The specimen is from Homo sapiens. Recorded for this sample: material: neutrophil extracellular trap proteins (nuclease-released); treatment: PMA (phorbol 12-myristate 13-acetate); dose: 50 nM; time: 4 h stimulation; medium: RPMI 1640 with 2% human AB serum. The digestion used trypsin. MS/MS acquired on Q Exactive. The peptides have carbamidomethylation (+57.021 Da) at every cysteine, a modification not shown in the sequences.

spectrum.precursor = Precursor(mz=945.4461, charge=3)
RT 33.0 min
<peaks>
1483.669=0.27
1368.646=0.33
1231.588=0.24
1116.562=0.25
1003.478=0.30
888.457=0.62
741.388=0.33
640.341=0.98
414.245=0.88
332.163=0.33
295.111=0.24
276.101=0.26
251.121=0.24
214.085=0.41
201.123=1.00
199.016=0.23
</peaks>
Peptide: SLMFM(+15.99)QWGQLLDHDLDFTPEPAAR
Certainty: highly likely
Not ruled out: -
Mass error: -1.4 ppm; Share of listed intensity explained: 87%; Bond coverage: 11 of 23; Neutral mass: 2833.316 Da; Order not shown by the fragments: S1-L2, F4-L11, P19-E20, P21-R24
Ion assignments: b2 at 201.123; int. M(+15.99)Q at 276.101; int. FM(+15.99) at 295.111; b3 at 332.163; y4 at 414.245; y6 at 640.341; y7 at 741.388; y8 at 888.457; y9 at 1003.478; y10 at 1116.562; y11 at 1231.588; y12 at 1368.646; y13 at 1483.669